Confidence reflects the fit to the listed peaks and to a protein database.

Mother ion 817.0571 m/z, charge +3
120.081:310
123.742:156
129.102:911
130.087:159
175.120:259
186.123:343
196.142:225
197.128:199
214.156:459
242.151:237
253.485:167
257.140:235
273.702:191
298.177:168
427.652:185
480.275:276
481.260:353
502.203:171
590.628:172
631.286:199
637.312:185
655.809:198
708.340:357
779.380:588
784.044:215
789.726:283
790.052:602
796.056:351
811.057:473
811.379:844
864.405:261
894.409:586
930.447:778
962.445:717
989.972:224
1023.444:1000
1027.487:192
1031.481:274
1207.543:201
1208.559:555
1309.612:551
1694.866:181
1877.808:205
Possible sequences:
* QM[+15.9949]FHPEQLITGKEDAANNYAR: 90%
Modified residues: oxidation on M2
Formula: C105H161N31O35S
Matched intensity: 38%
Cleavages seen: 8 of 20
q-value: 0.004
Stretches of unproven order: Q1-I9, G11-K12, N17-A20
Assignments: 120.081 -> imm. F, 175.120 -> y1+, 637.312 -> y5+, 708.340 -> y6+, 779.380 -> y7+, 811.057 -> precursor-H2O+++, 811.379 -> precursor-NH3+++, 894.409 -> y8+, 1023.444 -> y9+, 1208.559 -> y11+, 1309.612 -> y12+

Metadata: The digesting enzyme was trypsin. For these measurements the instrument was Q Exactive HF.